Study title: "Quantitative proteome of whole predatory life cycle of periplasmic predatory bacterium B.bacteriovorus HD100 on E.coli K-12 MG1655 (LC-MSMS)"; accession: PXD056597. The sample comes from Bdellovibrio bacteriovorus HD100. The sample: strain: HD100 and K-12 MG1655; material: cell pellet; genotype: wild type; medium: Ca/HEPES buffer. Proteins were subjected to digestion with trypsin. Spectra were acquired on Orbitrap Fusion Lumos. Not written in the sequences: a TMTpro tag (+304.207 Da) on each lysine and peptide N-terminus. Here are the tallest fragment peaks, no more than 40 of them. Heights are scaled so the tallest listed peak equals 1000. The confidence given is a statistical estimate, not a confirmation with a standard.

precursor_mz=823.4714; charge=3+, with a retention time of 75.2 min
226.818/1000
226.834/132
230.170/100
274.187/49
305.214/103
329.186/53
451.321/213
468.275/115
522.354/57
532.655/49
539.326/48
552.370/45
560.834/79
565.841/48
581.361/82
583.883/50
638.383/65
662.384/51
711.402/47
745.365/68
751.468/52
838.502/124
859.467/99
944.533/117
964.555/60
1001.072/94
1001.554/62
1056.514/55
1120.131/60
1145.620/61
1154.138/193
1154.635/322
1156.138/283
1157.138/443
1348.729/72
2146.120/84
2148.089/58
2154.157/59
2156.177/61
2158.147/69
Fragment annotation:
- 305.214: intact tag
- 451.321: y1
- 468.275: b1
- 522.354: y2
- 560.834: y7^2+
- 581.361: b2
- 638.383: b3
- 751.468: b4
- 838.502: b5
- 859.467: y13^2+
- 944.533: y15^2+
- 964.555: y6
- 1001.072: y16^2+
- 1348.729: b10
First choice: YLGLSPNALDRAEIEAK
Certainty: secure
Competing matches: none close
Mods: only the fixed ones | Formula: C98[13C]14H184N24[15N]4O33 | Theoretical neutral mass: 2467.3932 Da | Matched intensity: 27% | Bond coverage: 9 of 16 | Protein: Uncharacterized protein (Bd0075, Q6MRK3) | Precursor neutral mass: 2467.392 Da | Order taken from the database: P6-D10, A12-E15